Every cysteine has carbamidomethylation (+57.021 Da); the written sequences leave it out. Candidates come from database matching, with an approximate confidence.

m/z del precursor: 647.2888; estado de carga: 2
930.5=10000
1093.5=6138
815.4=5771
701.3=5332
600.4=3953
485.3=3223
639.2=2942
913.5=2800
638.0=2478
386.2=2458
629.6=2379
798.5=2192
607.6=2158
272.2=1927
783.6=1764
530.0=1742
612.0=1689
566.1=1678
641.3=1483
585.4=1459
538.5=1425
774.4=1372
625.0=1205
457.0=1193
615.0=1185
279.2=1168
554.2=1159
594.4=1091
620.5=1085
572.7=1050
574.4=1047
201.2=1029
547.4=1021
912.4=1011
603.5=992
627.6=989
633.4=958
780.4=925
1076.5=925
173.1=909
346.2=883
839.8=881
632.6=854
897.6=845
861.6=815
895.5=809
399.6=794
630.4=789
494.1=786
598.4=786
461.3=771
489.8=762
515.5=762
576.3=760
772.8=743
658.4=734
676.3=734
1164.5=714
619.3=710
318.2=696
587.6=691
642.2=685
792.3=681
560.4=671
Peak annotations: {"y2+": 272.2, "y3+": 386.2, "y4+": 485.3, "y5+": 600.4, "y6+": 701.3, "y7+": 815.4, "y8+": 930.5, "y9+": 1093.5, "y9++": 547.4, "y10+": 1164.5, "b2+": 201.2, "y8-H2O+": 912.4, "y9-NH3+": 1076.5, "b3-H2O+": 346.2, "b4-H2O+": 461.3, "b5-NH3+": 576.3, "b6-H2O+": 676.3, "b7-NH3+": 792.3, "a2+": 173.1}
Peptide matches:
  EAYDNTDVNPR: 99%
Modified residues: none
Error: -0.2 ppm
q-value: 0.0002
Measured neutral mass: 1292.563 Da
Order not fixed by the main ion series: P10-R11

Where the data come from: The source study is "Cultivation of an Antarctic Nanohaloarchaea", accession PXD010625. The study cultivates the Antarctic nanohaloarchaeon Candidatus Nanohaloarchaeum antarcticus and shows it depends on the haloarchaeal host Halorubrum lacusprofundi. Proteomics of an enrichment co-culture rich in the nanohaloarchaeon assessed its metabolic pathways and the very large SPEARE protein. Protein from one culture was separated by gel electrophoresis into molecular-weight slices, and each slice was analysed. The sample: run type: fraction series; organism: Candidatus Nanohaloarchaeum antarcticus with Halorubrum lacusprofundi (enrichment co-culture); material: cells (whole cell protein extract); extract: SDS-PAGE gel slice, in-gel trypsin digest; fraction: gel slice 52-95 kDa. The protease used was trypsin. Measurements were performed with Orbitrap Fusion Lumos as the instrument. Expect fragment mass errors of up to 0.5 m/z.